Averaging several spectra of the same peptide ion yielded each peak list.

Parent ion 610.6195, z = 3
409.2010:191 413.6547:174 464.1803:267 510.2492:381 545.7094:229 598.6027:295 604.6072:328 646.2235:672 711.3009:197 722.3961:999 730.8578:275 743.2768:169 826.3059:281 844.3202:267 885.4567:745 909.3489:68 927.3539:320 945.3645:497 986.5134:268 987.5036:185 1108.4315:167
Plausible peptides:
  GDDKDDPTTYLVTFDK (probable, 90%)
PTMs: none; Elemental formula: C80H120N18O31; Calculated monoisotopic mass: 1828.8367 Da
Identified fragments:
409.2010: y3
510.2492: y4
722.3961: y6
885.4567: y7
986.5134: y8
646.2235: b6
743.2768: b7
844.3202: b8
945.3645: b9
1108.4315: b10
826.3059: b8-H2O
413.6547: b8-H2O^2+
927.3539: b9-H2O
464.1803: b9-H2O^2+
545.7094: b10-H2O^2+
604.6072: prec-H2O^3+
987.5036: y8 isotope

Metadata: Origin (species): Zea mays. The method of fragmentation was CID.